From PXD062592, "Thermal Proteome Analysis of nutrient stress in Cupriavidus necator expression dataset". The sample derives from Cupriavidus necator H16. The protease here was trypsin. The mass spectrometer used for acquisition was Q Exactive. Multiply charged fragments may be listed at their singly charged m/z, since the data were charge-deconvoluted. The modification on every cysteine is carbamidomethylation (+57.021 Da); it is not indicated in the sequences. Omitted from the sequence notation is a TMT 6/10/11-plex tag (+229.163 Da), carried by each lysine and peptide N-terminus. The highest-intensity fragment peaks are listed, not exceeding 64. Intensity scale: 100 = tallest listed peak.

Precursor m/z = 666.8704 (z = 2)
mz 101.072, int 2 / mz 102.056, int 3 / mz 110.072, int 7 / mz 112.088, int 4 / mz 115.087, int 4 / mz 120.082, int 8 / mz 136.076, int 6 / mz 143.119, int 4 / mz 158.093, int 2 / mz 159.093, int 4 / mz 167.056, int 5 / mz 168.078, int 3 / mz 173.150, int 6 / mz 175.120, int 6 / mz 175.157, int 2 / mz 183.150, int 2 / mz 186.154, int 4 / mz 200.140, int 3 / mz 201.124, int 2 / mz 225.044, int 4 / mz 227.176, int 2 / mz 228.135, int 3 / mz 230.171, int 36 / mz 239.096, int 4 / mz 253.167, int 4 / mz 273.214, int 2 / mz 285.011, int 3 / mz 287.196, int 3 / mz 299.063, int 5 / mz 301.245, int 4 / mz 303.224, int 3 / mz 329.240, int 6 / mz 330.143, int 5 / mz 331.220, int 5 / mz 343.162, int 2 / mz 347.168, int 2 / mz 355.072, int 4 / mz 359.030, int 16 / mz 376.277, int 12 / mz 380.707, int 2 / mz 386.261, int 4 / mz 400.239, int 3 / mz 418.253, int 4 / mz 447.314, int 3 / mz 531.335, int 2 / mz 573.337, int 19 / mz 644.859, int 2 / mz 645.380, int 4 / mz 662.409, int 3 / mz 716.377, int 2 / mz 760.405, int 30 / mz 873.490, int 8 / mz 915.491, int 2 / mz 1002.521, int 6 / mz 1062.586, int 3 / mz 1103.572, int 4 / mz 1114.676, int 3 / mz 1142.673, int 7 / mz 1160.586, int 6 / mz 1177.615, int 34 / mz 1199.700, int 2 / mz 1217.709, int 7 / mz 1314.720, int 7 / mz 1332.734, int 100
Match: TSLNDLLRGD
Match confidence: very high
Elemental formula: C53[13C]4H98N15[15N]O20; Calculated mass: 1331.7248 Da; Matched intensity: 53%; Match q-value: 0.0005; Protein's organism: Cupriavidus necator; Order not fixed by the main ion series: none
Ions assigned: 112.088 immonium R-NH3, 230.171 whole tag, 303.224 a_1+, 330.143 y_3-NH3+, 331.220 b_1+, 343.162 internal-LND, 347.168 y_3+, 400.239 b_2-H2O+, 418.253 b_2+, 531.335 b_3+, 573.337 y_5+, 645.380 b_4+, 760.405 b_5+, 873.490 b_6+, 915.491 y_8+, 1002.521 y_9+, 1114.676 a_8+, 1142.673 b_8+, 1199.700 b_9+, 1332.734 precursor+